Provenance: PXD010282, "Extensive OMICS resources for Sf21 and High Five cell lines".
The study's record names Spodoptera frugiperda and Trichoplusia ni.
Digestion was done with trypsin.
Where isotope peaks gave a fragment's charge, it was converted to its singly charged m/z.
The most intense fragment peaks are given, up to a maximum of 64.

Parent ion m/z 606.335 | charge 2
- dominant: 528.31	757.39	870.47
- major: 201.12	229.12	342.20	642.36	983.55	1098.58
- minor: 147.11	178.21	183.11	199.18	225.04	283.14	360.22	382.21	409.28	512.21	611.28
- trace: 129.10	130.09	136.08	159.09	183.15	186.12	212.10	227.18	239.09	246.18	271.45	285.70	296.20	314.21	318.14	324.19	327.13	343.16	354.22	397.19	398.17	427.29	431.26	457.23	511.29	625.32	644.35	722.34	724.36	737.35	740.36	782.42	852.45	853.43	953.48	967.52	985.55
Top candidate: IDLLDNPANVK (99%)
Mods: none | Formula: C53H90N14O18 | Calculated monoisotopic mass: 1210.6558 Da | Explained intensity: 88% | Bond coverage: 10 of 10 | Measured neutral mass: 1210.655 Da
Fragment assignments:
m/z 147.11: y1
m/z 246.18: y2
m/z 360.22: y3
m/z 431.26: y4
m/z 528.31: y5
m/z 642.36: y6
m/z 757.39: y7
m/z 870.47: y8
m/z 983.55: y9
m/z 1098.58: y10
m/z 229.12: b2
m/z 342.20: b3
m/z 852.45: b8
m/z 129.10: y1-H2O
m/z 130.09: y1-NH3
m/z 511.29: y5-NH3
m/z 740.36: y7-NH3
m/z 324.19: b3-H2O
m/z 201.12: a2
m/z 314.21: a3
m/z 199.18: int(LL-CO)
m/z 212.10: int(NP)
m/z 227.18: int(LL)
m/z 283.14: int(NPA)
m/z 343.16: int(LDN)
m/z 382.21: int(PANV)
m/z 397.19: int(NPAN)
m/z 398.17: int(DNPA)
m/z 457.23: int(DLLD)